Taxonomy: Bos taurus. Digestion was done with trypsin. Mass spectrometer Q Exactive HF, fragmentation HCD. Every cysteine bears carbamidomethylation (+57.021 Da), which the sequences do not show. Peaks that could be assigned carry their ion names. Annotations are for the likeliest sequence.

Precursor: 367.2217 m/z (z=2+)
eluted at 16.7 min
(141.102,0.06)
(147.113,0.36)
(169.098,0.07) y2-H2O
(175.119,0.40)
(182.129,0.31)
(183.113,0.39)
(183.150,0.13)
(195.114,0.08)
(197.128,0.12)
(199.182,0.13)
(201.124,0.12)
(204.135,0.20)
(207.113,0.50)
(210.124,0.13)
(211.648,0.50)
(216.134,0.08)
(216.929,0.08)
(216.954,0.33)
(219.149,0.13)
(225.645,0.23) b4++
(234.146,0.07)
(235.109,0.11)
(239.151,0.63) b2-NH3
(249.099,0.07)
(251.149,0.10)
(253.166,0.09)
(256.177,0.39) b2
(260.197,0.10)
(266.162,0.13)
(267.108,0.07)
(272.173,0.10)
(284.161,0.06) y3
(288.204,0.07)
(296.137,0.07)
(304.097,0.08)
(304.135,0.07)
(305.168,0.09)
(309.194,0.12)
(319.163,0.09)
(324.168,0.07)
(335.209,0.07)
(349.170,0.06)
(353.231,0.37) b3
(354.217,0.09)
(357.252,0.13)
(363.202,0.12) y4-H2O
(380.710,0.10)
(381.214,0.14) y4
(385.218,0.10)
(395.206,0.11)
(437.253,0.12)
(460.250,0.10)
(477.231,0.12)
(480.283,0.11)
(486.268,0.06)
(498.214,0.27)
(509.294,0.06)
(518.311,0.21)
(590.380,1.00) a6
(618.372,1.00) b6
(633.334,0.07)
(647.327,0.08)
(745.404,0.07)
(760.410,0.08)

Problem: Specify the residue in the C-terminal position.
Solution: Proline (P)

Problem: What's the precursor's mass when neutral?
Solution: 732.429 Da, from (m/z − 1.00728) × 2.

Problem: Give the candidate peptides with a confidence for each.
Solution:
1. VRPPPAP (0.90)

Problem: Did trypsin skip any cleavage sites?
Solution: The peptide contains none.

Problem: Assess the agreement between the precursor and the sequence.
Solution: Error +0.8 ppm vs. calculated m/z 367.2214.

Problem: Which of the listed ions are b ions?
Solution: b2, b3, b4 and b6.

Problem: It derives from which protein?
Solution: Proline rich coiled-coil 2A (PRRC2A, E1BAF6), residues 2032 to 2038; number of other genes with the same peptide: 1.